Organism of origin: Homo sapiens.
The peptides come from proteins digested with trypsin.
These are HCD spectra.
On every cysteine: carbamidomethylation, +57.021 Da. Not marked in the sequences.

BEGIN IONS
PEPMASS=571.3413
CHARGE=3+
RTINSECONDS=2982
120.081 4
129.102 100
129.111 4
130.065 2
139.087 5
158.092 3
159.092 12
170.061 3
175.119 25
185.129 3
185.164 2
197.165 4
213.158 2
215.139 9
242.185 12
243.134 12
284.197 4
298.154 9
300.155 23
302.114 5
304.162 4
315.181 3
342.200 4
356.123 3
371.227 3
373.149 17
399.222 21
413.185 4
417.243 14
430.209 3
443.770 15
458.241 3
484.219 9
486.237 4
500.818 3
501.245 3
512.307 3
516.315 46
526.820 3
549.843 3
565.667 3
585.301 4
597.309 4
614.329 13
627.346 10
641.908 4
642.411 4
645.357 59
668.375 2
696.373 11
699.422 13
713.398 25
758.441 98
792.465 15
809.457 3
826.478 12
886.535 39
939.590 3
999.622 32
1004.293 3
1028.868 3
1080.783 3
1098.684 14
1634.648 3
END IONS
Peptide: KWDALVIKLEVIER
Conf.: 99%
Mods: none
Monoisotopic mass: 1711.0032 Da
Backbone bonds with an ion: 13 of 13
From protein: StAR-related lipid transfer protein 7, mitochondrial (STARD7, Q9NQZ5)
Location: 191-204
What each peak is:
ion	m/z
b2(2+)	158.092
Imm-W	159.092
y1	175.119
internal AL	185.129
internal LV-CO	185.164
internal LV	213.158
internal LE-CO	215.139
internal IK	242.185
internal LE	243.134
internal ALV	284.197
b2-NH3	298.154
internal DAL	300.155
internal WD	302.114
y2	304.162
b2	315.181
internal LEV	342.200
internal KLE	371.227
internal WDA	373.149
internal DALV	399.222
b3-NH3	413.185
y3	417.243
b3	430.209
y7(2+)	443.770
b4-NH3	484.219
internal WDAL	486.237
b4	501.245
y4	516.315
y9(2+)	549.843
precursor-NH3(3+)	565.667
b5-NH3	597.309
b5	614.329
y5-H2O	627.346
y11(2+)	641.908
y11(2+)+i	642.411
y5	645.357
b6-NH3	696.373
y12(2+)	699.422
b6	713.398
y6	758.441
y13(2+)	792.465
b7-NH3	809.457
b7	826.478
y7	886.535
y8	999.622
y9	1098.684